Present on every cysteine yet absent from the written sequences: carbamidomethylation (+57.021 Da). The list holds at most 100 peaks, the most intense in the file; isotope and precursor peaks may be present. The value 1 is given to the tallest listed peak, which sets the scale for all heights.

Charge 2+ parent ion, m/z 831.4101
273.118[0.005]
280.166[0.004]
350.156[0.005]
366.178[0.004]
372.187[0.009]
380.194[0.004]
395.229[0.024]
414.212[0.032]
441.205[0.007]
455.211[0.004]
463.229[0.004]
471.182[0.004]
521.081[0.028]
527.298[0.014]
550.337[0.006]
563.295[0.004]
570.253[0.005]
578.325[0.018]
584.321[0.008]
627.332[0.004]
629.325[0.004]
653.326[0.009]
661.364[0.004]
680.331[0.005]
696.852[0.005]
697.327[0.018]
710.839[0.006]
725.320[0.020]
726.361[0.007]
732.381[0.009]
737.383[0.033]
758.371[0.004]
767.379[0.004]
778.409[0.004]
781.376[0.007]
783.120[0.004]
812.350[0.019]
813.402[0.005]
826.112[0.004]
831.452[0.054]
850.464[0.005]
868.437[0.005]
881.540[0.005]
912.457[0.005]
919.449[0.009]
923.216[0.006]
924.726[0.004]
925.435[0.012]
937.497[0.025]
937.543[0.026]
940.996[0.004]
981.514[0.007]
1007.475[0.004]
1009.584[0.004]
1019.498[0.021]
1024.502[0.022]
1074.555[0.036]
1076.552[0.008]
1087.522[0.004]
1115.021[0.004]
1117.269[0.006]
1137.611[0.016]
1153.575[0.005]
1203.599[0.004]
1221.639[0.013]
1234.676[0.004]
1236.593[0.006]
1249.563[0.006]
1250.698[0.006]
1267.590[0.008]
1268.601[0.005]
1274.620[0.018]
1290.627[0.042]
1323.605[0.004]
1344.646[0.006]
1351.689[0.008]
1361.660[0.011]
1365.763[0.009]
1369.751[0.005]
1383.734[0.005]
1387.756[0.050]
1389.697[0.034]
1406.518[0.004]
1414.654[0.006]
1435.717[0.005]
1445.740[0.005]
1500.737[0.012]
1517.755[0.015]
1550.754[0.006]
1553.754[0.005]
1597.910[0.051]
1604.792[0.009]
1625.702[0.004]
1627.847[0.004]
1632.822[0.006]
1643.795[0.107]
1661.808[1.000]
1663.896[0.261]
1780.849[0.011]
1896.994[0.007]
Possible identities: {"GSQVSEHSIVQDFTK": "90%"}
Monoisotopic mass: 1660.8057 Da
Mass error: -0.0 ppm
Matched intensity: 57%
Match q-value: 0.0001
Source protein: DNA replication licensing factor MCM5 (Mcm5, P49718)
Residues: 686-700
Taxon: Mus musculus
Neutral mass: 1660.806 Da
Specificity: one end was not made by the enzyme
Order not shown by the fragments: Q11-D12, T14-K15
Peak labels: 1661.808: precursor, 1290.627: y11, 1074.555: y9, 1389.697: y12, 737.383: y6, 937.497: y8, 395.229: y3, 1024.502: b10, 725.320: b7, 812.350: b8, 697.327: a7, 1517.755: y13, 1500.737: y13-NH3, 925.435: b9, 1604.792: y14, 372.187: b4, 1267.590: b12, 441.205: b5-H2O, 1414.654: b13, 1268.601: b12 13C, 273.118: b3, 570.253: b6-H2O, 850.464: y7, 1203.599: y10, 1007.475: b10-NH3

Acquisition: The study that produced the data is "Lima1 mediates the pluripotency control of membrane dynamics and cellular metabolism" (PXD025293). organism=Mus musculus. The sample: treatment: proximity-dependent biotinylation of Lima1 interactors; extract: anti-biotin antibody enrichment of biotinylated peptides. The proteins underwent trypsin digestion. MS/MS acquired on timsTOF Pro. Note that fragments of known charge are reported as if singly charged.